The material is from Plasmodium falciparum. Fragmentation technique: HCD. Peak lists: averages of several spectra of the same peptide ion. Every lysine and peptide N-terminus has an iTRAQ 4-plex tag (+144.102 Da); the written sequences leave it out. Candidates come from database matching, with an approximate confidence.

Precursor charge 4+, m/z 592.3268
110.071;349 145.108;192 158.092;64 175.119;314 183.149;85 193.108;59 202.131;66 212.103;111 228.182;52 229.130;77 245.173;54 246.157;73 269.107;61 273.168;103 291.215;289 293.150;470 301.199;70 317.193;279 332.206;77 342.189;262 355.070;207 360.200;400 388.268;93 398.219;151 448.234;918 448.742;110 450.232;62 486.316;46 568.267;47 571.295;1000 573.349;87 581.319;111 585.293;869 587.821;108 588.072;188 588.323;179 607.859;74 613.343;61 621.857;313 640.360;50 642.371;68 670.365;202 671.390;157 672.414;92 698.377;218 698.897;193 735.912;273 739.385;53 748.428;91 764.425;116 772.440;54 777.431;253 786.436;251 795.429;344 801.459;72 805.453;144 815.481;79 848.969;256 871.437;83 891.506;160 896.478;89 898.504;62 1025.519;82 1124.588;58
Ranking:
1. GASPNVSNVKVETPLHMAAR [almost certain, 99%]
Modified residues: only the fixed ones
Calculated monoisotopic mass: 2365.2780 Da
Explained intensity: 87%
Fragment assignments: 110.071 -> imm H | 145.108 -> whole tag | 158.092 -> y1-NH3 | 175.119 -> y1 | 202.131 -> b1 | 212.103 -> internal PN | 229.130 -> y2-NH3 | 245.173 -> a2 | 246.157 -> y2 | 269.107 -> internal HM | 273.168 -> b2 | 293.150 -> y5^2+ | 317.193 -> y3 | 332.206 -> a3 | 342.189 -> b3-H2O | 360.200 -> b3 | 398.219 -> y7^2+ | 448.234 -> y4 | 448.742 -> y8^2+ | 486.316 -> internal NVK | 568.267 -> y5-NH3 | 571.295 -> b5 | 573.349 -> internal SNVK | 585.293 -> y5 | 587.821 -> precursor-H2O^4+ | 588.072 -> precursor-NH3^4+ | 588.323 -> precursor-NH3^4+ isotope | 613.343 -> b10-NH3^2+ | 621.857 -> b10^2+ | 640.360 -> b16^3+ | 642.371 -> a6 | 670.365 -> b6 | 671.390 -> b11^2+ | 698.377 -> y6 | 698.897 -> y11^2+ | 735.912 -> b12^2+ | 739.385 -> b7-H2O | 748.428 -> y12^2+ | 777.431 -> b13-H2O^2+ | 786.436 -> b13^2+ | 795.429 -> y7 | 805.453 -> y13^2+ | 848.969 -> y14^2+ | 871.437 -> b8 | 891.506 -> b15^2+ | 896.478 -> y8 | 898.504 -> y15^2+ | 1025.519 -> y9 | 1124.588 -> y10